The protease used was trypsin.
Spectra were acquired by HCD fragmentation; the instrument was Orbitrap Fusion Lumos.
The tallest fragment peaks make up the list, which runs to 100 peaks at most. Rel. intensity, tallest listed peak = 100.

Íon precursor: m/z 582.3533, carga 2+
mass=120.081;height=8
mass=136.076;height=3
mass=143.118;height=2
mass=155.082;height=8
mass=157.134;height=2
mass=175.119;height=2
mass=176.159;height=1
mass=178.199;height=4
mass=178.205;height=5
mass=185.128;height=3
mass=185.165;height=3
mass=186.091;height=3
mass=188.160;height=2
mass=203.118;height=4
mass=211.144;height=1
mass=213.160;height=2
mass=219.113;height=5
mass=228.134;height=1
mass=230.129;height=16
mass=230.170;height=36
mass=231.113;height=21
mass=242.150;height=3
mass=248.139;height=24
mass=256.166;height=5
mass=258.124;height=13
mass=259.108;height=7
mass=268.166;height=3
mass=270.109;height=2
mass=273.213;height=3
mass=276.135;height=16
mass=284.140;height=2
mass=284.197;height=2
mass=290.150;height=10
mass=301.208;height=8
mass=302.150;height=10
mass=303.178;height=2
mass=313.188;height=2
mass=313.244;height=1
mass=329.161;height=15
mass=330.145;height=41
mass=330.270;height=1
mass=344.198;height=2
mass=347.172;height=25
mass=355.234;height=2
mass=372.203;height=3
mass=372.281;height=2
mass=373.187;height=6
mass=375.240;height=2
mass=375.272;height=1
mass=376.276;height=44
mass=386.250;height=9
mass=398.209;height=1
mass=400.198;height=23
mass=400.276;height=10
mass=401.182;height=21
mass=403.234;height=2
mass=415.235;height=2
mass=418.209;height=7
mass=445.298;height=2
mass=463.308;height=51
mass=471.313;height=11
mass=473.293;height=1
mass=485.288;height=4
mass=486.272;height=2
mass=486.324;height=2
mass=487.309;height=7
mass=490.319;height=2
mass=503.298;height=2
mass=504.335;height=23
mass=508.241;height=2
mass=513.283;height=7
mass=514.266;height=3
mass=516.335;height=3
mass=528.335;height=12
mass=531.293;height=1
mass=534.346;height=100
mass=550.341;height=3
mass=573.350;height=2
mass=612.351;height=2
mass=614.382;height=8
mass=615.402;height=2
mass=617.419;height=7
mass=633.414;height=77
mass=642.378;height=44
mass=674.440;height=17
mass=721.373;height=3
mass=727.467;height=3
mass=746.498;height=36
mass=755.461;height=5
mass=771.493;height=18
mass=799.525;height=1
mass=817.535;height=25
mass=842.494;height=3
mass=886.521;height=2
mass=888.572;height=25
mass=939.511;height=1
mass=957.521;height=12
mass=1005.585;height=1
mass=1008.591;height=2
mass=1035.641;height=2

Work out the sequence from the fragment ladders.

Precursor m/z 582.3533 at 2+ works out to 1162.692 Da neutral mass.

y-ion series, C-terminus onward, starting at 19.018 (water plus a proton):
y1 376.276: +357.258 = K(+229.16)
y2 463.308: +87.032 = S
y3 534.346: +71.038 = A
y4 633.414: +99.068 = V
y5 746.498: +113.084 = L/I
y6 817.535: +71.037 = A
y7 888.572: +71.037 = A
y8 1035.641: +147.069 = F
Taking the last y ion from MH+ leaves 128.06 = Q

b fragments, read from the N-terminus, starting with one proton (1.007):
b2 276.135: +275.128 = a gap, perhaps F + Q
b3 347.172: +71.037 = A
b4 418.209: +71.037 = A
b5 531.293: +113.084 = L/I

We match the spectrum to QFAALVASK[TMT6plex], calculated mass 1162.691 Da. The mass differences alone cannot distinguish L from I.

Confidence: 0.99
Interpreted peaks: 534.35 y3+, 633.41 y4+, 463.31 y2+, 376.28 y1+, 330.15 b3-NH3+, 230.17 tag ion, 746.50 y5+, 347.17 b3+, 817.54 y6+, 888.57 y7+, 248.14 a2+, 400.20 b4-H2O+, 401.18 b4-NH3+, 276.14 b2+, 329.16 b3-H2O+, 258.12 b2-H2O+, 290.15 FAA internal, 120.08 imm. F, 259.11 b2-NH3+, 418.21 b4+, 513.28 b5-H2O+, 219.11 FA internal, 256.17 AAL internal, 516.34 y3-H2O+, 185.13 AL internal, 185.17 LV-CO internal, 514.27 b5-NH3+, 157.13 AL-CO internal, 573.35 parent-H2O++, 403.23 FAAL internal, 612.35 b6-H2O+, 284.20 ALV internal, 503.30 a5+, 1035.64 y8+, 445.30 y2-H2O+, 213.16 LV internal, 615.40 y4-H2O+, 355.23 AALV internal, 531.29 b5+, 799.53 y6-H2O+